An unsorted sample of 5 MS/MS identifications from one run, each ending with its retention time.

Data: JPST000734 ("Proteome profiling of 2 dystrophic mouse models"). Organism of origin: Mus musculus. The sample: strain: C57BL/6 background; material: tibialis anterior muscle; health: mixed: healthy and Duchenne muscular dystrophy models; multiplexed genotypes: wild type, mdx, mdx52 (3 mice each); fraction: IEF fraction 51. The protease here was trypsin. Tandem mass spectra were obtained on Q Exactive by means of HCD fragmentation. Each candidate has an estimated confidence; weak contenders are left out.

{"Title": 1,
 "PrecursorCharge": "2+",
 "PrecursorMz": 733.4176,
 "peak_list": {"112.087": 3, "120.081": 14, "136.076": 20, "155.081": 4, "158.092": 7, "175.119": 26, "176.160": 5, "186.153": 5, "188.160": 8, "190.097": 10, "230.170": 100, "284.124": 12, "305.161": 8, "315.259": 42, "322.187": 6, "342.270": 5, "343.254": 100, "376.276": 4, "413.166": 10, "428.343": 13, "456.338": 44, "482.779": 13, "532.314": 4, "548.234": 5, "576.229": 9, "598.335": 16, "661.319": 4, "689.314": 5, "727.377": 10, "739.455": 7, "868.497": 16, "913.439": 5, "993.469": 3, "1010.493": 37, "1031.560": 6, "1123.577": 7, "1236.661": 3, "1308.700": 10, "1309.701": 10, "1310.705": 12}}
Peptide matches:
  [TMT6plex]-LIPGQ[Deamidated]EYIFR (prob. 98%)
Ions assigned:
  112.09 imm(R-NH3)
  120.08 imm(F)
  136.08 imm(Y)
  155.08 internal PG
  158.09 y(1)-NH3
  175.12 y(1)
  230.17 tag ion
  284.12 internal PGQ[Deamidated]
  305.16 y(2)-NH3
  315.26 a(1)
  322.19 y(2)
  343.25 b(1)
  413.17 internal PGQ[Deamidated]E
  428.34 a(2)
  456.34 b(2)
  576.23 internal PGQ[Deamidated]EY
  598.34 y(4)
  689.31 internal PGQ[Deamidated]EYI
  727.38 y(5)
  739.46 b(5)
  868.50 b(6)
  913.44 y(7)
  993.47 y(8)-NH3
  1010.49 y(8)
  1031.56 b(7)
  1123.58 y(9)
Recorded at 55.7 min

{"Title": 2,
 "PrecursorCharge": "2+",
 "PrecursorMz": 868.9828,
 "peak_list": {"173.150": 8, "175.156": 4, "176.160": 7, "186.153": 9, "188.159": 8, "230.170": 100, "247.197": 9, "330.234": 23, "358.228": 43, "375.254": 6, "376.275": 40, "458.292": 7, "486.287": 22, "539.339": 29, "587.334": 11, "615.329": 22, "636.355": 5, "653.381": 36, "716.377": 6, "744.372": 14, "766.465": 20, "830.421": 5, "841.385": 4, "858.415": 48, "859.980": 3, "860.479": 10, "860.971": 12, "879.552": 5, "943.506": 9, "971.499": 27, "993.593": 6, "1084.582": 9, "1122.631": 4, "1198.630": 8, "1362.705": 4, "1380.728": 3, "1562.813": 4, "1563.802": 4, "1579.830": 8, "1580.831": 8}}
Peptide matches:
  [TMT6plex]-QQEQ[Deamidated]NIINYK[TMT6plex] (prob. 99%)
Ions assigned:
  230.17 tag ion
  330.23 a(1)
  358.23 b(1)
  376.28 y(1)
  458.29 a(2)
  486.29 b(2)
  539.34 y(2)
  587.33 a(3)
  615.33 b(3)
  636.36 y(3)-NH3
  653.38 y(3)
  716.38 a(4)
  744.37 b(4)
  766.47 y(4)
  830.42 a(5)
  841.39 b(5)-NH3
  858.42 b(5)
  859.98 prec-H2O(2+)
  879.55 y(5)
  943.51 a(6)
  971.50 b(6)
  993.59 y(6)
  1084.58 b(7)
  1122.63 y(7)
  1198.63 b(8)
  1362.71 y(9)-NH3
Recorded at 38.5 min

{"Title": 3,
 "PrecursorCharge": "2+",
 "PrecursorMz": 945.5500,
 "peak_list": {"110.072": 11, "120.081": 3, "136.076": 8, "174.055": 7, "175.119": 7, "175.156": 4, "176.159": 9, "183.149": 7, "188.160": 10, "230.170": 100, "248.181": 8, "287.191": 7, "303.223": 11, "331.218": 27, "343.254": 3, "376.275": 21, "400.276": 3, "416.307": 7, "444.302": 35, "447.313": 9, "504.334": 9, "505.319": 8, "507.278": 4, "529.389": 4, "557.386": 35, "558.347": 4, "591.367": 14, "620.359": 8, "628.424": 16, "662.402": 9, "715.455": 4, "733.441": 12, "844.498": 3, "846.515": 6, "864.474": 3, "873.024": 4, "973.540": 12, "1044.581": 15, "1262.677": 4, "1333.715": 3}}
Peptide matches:
  [TMT6plex]-TLLASEEAIAASK[TMT6plex]Q (prob. 99%)
Ions assigned:
  230.17 tag ion
  303.22 a(1)
  331.22 b(1)
  416.31 a(2)
  444.30 b(2)
  504.33 y(2)
  529.39 a(3)
  557.39 b(3)
  591.37 y(3)
  628.42 b(4)
  662.40 y(4)
  715.46 b(5)
  733.44 y(5)
  844.50 b(6)
  973.54 b(7)
  1044.58 b(8)
  1262.68 y(10)
  1333.72 y(11)
Recorded at 48.7 min

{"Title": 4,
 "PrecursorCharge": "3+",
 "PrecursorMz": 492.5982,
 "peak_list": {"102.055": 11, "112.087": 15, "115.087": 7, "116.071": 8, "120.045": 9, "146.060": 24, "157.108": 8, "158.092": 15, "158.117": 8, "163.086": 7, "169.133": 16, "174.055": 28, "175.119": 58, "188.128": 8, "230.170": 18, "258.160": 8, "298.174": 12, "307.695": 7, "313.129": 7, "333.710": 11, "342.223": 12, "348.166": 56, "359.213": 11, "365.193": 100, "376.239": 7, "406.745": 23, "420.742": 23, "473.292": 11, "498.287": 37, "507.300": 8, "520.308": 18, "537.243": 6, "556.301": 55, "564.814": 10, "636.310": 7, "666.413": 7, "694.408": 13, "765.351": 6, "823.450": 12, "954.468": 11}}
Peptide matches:
  [TMT6plex]-ERPVEVGDW[Trp->Kynurenin]R (prob. 90%)
Ions assigned:
  102.06 imm(E)
  112.09 imm(R-NH3)
  157.11 y(1)-H2O
  158.09 y(1)-NH3
  175.12 y(1)
  230.17 tag ion
  258.16 b(2)(2+)
  298.17 b(3)-NH3(2+)
  348.17 y(2)-NH3
  359.21 b(1)
  365.19 y(2)
  420.74 b(5)(2+)
  498.29 b(2)-NH3
  537.24 y(4)
  556.30 b(8)(2+)
  636.31 y(5)
  694.41 b(4)-NH3
  765.35 y(6)
  823.45 b(5)-NH3
Recorded at 26.8 min

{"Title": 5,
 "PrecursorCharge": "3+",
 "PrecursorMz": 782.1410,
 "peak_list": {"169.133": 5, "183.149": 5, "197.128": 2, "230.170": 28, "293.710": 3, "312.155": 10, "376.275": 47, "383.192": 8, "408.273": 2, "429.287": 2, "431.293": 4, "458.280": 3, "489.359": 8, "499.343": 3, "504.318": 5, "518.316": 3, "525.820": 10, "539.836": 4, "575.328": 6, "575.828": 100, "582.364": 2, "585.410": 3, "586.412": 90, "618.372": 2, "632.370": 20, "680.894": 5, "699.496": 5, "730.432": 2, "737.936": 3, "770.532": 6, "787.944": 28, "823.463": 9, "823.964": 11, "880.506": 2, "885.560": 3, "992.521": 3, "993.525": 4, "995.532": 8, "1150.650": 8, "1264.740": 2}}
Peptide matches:
  [TMT6plex]-K[Succinyl]K[TMT6plex]GYDLPVDAIPIK[TMT6plex] (prob. 90%)
Ions assigned:
  169.13 internal PV-CO
  197.13 internal PV
  230.17 tag ion
  293.71 y(3)(2+)
  312.16 internal PVD
  376.28 y(1)
  383.19 internal PVDA
  408.27 b(2)(2+)
  458.28 b(1)
  489.36 y(2)
  518.32 b(4)(2+)
  575.83 b(5)(2+)
  586.41 y(3)
  632.37 b(6)(2+)
  680.89 b(7)(2+)
  699.50 y(4)
  730.43 b(8)(2+)
  770.53 y(5)
  787.94 b(9)(2+)
  823.46 b(10)(2+)
  823.96 b(10)(2+) M+1
  885.56 y(6)
  1150.65 b(5)
Recorded at 50.9 min